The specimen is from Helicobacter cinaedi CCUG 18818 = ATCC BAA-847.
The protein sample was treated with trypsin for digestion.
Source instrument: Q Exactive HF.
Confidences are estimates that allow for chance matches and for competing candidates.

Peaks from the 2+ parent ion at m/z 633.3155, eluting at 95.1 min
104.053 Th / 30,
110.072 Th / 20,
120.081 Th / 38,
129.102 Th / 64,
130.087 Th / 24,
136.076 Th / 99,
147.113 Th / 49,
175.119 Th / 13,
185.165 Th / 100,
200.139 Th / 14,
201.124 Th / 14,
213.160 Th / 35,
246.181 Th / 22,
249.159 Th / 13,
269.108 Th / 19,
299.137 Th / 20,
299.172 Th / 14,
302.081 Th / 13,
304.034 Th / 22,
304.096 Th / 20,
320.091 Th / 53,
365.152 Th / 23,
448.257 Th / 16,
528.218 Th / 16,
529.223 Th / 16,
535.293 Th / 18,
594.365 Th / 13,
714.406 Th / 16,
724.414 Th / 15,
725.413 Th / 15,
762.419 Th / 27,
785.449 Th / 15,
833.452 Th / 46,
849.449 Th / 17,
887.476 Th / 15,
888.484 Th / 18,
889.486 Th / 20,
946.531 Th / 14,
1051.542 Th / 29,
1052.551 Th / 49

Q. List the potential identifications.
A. DGM[+15.9949]LANLSAMVK - secure

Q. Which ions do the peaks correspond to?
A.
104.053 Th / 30 Imm-M,
110.072 Th / 20 unknown,
120.081 Th / 38 unknown,
129.102 Th / 64 y1-H2O,
130.087 Th / 24 y1-NH3,
136.076 Th / 99 unknown,
147.113 Th / 49 y1,
175.119 Th / 13 unknown,
185.165 Th / 100 unknown,
200.139 Th / 14 unknown,
201.124 Th / 14 unknown,
213.160 Th / 35 unknown,
246.181 Th / 22 y2,
249.159 Th / 13 unknown,
269.108 Th / 19 unknown,
299.137 Th / 20 unknown,
299.172 Th / 14 internal LAN,
302.081 Th / 13 b3-H2O,
304.034 Th / 22 unknown,
304.096 Th / 20 unknown,
320.091 Th / 53 b3,
365.152 Th / 23 unknown,
448.257 Th / 16 y4,
528.218 Th / 16 unknown,
529.223 Th / 16 unknown,
535.293 Th / 18 y5,
594.365 Th / 13 unknown,
714.406 Th / 16 unknown,
724.414 Th / 15 unknown,
725.413 Th / 15 unknown,
762.419 Th / 27 y7,
785.449 Th / 15 unknown,
833.452 Th / 46 y8,
849.449 Th / 17 unknown,
887.476 Th / 15 unknown,
888.484 Th / 18 unknown,
889.486 Th / 20 unknown,
946.531 Th / 14 y9,
1051.542 Th / 29 unknown,
1052.551 Th / 49 unknown

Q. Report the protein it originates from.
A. C4-dicarboxylate transporter DcuA (HCBAA847_2141, A0AAI8QHT3), residues 377 to 388.

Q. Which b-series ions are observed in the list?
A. b3.